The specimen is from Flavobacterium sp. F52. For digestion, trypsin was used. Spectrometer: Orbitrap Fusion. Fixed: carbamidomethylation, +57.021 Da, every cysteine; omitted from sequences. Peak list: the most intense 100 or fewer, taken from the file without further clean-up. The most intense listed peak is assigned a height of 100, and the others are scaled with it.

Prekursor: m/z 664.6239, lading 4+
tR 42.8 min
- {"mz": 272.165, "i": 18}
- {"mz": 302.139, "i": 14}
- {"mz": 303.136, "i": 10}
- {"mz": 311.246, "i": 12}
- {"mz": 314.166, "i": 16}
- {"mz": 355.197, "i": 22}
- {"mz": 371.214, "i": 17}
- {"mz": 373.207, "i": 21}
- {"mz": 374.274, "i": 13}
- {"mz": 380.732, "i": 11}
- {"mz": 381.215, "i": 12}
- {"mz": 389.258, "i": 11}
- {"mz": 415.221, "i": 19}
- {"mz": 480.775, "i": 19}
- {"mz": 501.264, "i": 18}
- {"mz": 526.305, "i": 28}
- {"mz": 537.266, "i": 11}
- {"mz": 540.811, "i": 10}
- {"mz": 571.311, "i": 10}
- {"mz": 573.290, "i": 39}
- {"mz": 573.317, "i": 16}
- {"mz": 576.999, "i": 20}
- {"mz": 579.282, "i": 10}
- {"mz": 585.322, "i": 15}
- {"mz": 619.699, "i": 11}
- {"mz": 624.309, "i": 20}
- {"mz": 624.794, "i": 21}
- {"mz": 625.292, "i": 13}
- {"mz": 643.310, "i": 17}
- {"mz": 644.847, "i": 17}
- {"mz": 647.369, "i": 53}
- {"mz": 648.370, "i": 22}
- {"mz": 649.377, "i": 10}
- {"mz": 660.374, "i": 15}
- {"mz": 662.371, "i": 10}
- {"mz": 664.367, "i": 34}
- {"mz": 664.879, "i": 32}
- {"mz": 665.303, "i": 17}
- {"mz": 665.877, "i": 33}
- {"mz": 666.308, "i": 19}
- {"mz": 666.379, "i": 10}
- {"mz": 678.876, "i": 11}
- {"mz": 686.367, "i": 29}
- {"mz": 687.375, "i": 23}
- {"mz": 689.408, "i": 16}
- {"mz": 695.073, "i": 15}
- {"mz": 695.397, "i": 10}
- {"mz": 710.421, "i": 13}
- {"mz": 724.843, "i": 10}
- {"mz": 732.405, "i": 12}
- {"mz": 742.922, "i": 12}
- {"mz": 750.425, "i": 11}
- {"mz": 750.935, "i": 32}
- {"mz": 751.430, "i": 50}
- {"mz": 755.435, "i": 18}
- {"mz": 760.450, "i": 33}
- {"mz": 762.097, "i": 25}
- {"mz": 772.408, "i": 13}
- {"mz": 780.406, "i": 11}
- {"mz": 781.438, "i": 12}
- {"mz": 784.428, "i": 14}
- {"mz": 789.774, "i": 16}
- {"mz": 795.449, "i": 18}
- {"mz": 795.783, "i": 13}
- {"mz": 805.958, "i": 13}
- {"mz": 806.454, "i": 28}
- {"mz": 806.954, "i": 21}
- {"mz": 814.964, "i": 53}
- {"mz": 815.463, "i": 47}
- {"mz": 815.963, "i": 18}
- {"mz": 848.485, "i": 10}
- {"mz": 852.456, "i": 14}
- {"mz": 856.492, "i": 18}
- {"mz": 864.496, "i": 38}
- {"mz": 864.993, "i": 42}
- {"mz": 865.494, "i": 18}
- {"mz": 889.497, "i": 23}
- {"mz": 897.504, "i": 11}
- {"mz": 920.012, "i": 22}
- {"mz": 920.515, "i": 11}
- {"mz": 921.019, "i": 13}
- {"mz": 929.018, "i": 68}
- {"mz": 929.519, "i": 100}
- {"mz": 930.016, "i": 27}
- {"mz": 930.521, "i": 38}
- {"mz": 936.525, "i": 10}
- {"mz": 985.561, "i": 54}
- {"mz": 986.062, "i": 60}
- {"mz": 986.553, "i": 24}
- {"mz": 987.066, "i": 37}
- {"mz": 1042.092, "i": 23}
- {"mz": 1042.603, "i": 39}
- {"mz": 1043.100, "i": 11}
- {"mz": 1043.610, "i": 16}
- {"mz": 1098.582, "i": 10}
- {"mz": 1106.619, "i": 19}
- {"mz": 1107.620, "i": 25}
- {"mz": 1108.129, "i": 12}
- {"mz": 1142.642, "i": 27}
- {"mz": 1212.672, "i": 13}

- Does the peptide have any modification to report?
  No, none.

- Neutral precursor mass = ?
  The neutral mass is 2654.466 Da, from (m/z − 1.00728) × 4.

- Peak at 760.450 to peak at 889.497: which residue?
  The gap is 129.047, which matches glutamate (E), residue mass 129.043.

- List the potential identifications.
  TGLTAEIIEVQGIKELAELGTDKVK
Chance of being right: 99%

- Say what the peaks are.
  b_3	272.165
b_4-H2O	355.197
b_4	373.207
y_3	374.274
y_7(2+)	380.732
internal LTAE	415.221
y_9(2+)	480.775
b_6	573.290
y_5-NH3	573.317
y_6	647.369
y_6+i	648.370
y_6+2i	649.377
precursor-NH3(4+)	660.374
b_7	686.367
b_7+i	687.375
y_19(3+)	695.073
y_14(2+)	750.935
y_14(2+)+i	751.430
y_7	760.450
b_8-H2O	781.438
y_22(3+)	795.449
y_22(3+)+i	795.783
y_15-H2O(2+)	805.958
y_15-NH3(2+)	806.454
y_15-NH3(2+)+i	806.954
y_15(2+)	814.964
y_15(2+)+i	815.463
y_15(2+)+2i	815.963
b_16(2+)	848.485
y_16(2+)	864.496
y_16(2+)+i	864.993
y_16(2+)+2i	865.494
y_8	889.497
y_17-H2O(2+)	920.012
y_17-H2O(2+)+i	920.515
y_17-H2O(2+)+2i	921.019
y_17(2+)	929.018
y_17(2+)+i	929.519
y_17(2+)+2i	930.016
y_17(2+)+3i	930.521
y_18(2+)	985.561
y_18(2+)+i	986.062
y_19(2+)	1042.092
y_20(2+)	1106.619

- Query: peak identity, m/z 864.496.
  The ion y_16(2+) gives the peak at m/z 864.496; it corresponds to the last 16 residues (VQGIKELAELGTDKVK), charge 2+.

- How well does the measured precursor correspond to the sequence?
  Calculation gives m/z 664.6258, hence an error of -2.9 ppm.

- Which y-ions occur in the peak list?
  y3, y6, y7, y8, y9, y14, y15, y16, y17, y18, y19, y20 and y22.

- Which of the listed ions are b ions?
  b3, b4, b6, b7 and b16.